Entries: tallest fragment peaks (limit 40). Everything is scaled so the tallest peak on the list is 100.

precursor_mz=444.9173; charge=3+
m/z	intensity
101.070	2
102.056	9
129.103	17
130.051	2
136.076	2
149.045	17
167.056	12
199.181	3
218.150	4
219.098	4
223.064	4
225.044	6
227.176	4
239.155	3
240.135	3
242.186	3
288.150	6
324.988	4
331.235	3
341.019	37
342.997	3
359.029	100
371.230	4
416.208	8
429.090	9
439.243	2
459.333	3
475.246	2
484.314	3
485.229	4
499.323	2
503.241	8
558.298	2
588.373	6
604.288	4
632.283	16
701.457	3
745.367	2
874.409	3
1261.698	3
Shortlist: {"RMQSEIEKLKA": 0.99}
Mods: none
Calculated mass: 1331.7231 Da
Mass error: +5.2 ppm
Intensity explained: 29%
Source protein: Neuron navigator 2 (NAV2, Q8IVL1)
Location: 1941-1951
Measured neutral mass: 1331.730 Da
Peaks accounted for:
101.070 → imm Q
102.056 → imm E
218.150 → y2
288.150 → b2
331.235 → y3
371.230 → internal IEK
416.208 → b3
439.243 → precursor-NH3³⁺
459.333 → y4
475.246 → a4
484.314 → internal IEKL
485.229 → b4-H2O
499.323 → internal EKLK
503.241 → b4
558.298 → b9²⁺
588.373 → y5
604.288 → a5
632.283 → b5
701.457 → y6
745.367 → b6
874.409 → b7

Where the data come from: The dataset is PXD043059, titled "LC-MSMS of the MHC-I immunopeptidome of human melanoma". The biological source of the sample is Homo sapiens. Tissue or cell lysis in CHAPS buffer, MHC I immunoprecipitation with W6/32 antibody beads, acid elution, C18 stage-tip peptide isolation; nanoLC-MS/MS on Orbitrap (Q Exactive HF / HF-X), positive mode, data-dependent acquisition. Experimental condition: extract: MHC class I immunoprecipitated peptides. The peptides went into the measurement without being digested by a protease.